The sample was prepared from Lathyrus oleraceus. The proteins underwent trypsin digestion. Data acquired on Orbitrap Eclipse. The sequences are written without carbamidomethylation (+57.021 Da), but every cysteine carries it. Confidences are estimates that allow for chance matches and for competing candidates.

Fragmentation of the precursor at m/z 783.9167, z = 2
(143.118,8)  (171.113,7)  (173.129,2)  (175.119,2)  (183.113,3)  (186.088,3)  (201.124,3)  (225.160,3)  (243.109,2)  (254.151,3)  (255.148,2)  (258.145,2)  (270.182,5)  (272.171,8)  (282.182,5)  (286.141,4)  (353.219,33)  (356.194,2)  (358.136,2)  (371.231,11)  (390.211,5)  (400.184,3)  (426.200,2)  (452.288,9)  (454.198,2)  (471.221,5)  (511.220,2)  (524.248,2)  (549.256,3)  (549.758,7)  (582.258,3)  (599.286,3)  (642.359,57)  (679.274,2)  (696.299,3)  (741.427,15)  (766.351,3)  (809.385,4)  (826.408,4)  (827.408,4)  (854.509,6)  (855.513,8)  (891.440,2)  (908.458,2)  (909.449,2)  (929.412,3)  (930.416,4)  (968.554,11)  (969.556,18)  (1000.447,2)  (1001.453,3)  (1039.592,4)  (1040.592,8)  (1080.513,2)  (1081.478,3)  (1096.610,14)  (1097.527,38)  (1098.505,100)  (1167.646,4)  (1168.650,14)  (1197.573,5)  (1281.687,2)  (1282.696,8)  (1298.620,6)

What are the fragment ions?
175.119 -> y1 +R, 272.171 -> y2 +P, 642.359 -> y6, 741.427 -> y7 +V, 854.509 -> y8 +L, 968.554 -> y9 +N, 1039.592 -> y10 +A, 1096.610 -> y11 +G, 1167.646 -> y12 +A, 1281.687 -> y13 +N, 286.141 -> b3 +DGI, 400.184 -> b4 +N, 471.221 -> b5 +A, 599.286 -> b7 +GA, 826.408 -> b9 +NL, 255.148 -> y2-NH3, 454.198 -> b5-NH3, 511.220 -> b6-NH3, 582.258 -> b7-NH3, 696.299 -> b8-NH3, 809.385 -> b9-NH3, 908.458 -> b10-NH3, 258.145 -> a3, 243.109 -> internal NAG, 356.194 -> internal GINA

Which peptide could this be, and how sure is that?
  DGINAGANLVPSSVPR | confident, 99%

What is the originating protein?
Transmembrane protein (KIW84_034511, A0A9D5B194, Pisum sativum), residues 84 to 99.

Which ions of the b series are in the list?
b3, b4, b5, b7 and b9.

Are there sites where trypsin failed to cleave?
None were missed.